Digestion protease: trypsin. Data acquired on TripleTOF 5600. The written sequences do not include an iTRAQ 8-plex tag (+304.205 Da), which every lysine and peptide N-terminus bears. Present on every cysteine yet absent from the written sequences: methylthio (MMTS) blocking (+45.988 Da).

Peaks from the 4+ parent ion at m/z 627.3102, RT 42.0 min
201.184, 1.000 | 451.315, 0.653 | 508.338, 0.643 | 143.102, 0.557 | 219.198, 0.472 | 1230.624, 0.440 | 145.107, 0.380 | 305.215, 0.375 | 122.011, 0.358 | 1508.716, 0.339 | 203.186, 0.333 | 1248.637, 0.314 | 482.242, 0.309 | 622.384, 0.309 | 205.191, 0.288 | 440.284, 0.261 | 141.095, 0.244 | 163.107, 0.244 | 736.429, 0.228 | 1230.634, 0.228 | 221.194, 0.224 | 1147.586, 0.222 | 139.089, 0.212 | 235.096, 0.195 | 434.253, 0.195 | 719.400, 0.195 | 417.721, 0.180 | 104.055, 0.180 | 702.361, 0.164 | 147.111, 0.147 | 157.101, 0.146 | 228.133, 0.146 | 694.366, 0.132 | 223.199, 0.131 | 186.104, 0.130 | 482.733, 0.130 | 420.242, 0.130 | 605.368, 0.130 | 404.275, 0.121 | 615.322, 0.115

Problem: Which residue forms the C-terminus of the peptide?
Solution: Lysine (K).

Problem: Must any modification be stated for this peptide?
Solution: None to report.

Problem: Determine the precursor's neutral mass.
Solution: 2505.212 Da, found by subtracting 1.00728 from the m/z and multiplying the difference by 4.

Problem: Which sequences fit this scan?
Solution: EREDEIATMECINNGK (prob. 0.99)

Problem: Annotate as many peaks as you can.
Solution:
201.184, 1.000 n/a | 451.315, 0.653 y1 | 508.338, 0.643 y2 | 143.102, 0.557 n/a | 219.198, 0.472 n/a | 1230.624, 0.440 b8-H2O | 145.107, 0.380 n/a | 305.215, 0.375 intact tag | 122.011, 0.358 n/a | 1508.716, 0.339 b10 | 203.186, 0.333 n/a | 1248.637, 0.314 b8 | 482.242, 0.309 b5++ | 622.384, 0.309 y3 | 205.191, 0.288 n/a | 440.284, 0.261 n/a | 141.095, 0.244 n/a | 163.107, 0.244 n/a | 736.429, 0.228 y4 | 1230.634, 0.228 n/a | 221.194, 0.224 n/a | 1147.586, 0.222 b7 | 139.089, 0.212 n/a | 235.096, 0.195 n/a | 434.253, 0.195 b1 | 719.400, 0.195 b3 | 417.721, 0.180 b4++ | 104.055, 0.180 immonium M | 702.361, 0.164 b3-NH3 | 147.111, 0.147 n/a | 157.101, 0.146 n/a | 228.133, 0.146 internal IN | 694.366, 0.132 n/a | 223.199, 0.131 n/a | 186.104, 0.130 n/a | 482.733, 0.130 n/a | 420.242, 0.130 n/a | 605.368, 0.130 n/a | 404.275, 0.121 n/a | 615.322, 0.115 n/a

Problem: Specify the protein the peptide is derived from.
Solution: 4-trimethylaminobutyraldehyde dehydrogenase (ALDH9A1, P49189), residues 86 to 101.

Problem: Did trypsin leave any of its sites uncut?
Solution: 1, on the C-terminal side of R2.

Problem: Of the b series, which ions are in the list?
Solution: b1, b3, b4, b5, b7, b8 and b10.